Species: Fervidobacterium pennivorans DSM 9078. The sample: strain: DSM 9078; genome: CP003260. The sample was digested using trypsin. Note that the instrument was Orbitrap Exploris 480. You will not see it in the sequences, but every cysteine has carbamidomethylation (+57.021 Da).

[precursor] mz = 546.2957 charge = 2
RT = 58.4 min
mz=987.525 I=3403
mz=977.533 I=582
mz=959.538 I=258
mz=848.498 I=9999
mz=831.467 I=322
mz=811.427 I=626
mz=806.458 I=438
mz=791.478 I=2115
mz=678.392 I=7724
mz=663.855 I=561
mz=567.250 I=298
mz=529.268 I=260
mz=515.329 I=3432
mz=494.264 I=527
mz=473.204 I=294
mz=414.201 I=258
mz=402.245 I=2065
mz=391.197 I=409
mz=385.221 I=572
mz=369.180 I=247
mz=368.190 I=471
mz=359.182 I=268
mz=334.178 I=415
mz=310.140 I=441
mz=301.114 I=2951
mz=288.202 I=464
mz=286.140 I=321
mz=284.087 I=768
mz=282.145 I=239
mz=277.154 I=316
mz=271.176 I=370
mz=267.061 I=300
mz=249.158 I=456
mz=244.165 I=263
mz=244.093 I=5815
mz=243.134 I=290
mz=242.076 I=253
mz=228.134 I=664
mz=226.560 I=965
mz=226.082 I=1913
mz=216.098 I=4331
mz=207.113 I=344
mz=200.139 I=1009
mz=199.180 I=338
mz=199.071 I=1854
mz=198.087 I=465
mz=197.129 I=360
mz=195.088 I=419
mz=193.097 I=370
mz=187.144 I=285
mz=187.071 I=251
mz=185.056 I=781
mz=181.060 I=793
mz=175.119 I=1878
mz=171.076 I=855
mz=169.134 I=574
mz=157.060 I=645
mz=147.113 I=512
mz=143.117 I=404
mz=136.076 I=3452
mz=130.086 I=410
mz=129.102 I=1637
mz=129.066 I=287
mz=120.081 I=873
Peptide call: NEGLYINIR (99%)
Formula: C48H78N14O15
Calculated monoisotopic mass: 1090.5771 Da
Bonds covered: 8 of 8
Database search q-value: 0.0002
Protein: 8-amino-7-ketopelargonate synthase (Ferpe_1636, H9UDV1)
Position in protein: 16-24
Marked peaks: 136.08 Y immonium | 175.12 y1 | 187.07 internal EG | 200.14 internal IN-CO | 216.10 a2 | 226.08 b2-H2O | 228.13 internal IN | 244.09 b2 | 249.16 internal LY-CO | 271.18 y2-NH3 | 277.15 internal LY | 284.09 b3-NH3 | 288.20 y2 | 301.11 b3 | 334.18 internal GLY | 385.22 y3-NH3 | 391.20 internal YIN | 402.25 y3 | 414.20 b4 | 515.33 y4 | 678.39 y5 | 791.48 y6 | 831.47 y7-NH3 | 848.50 y7 | 959.54 y8-H2O | 977.53 y8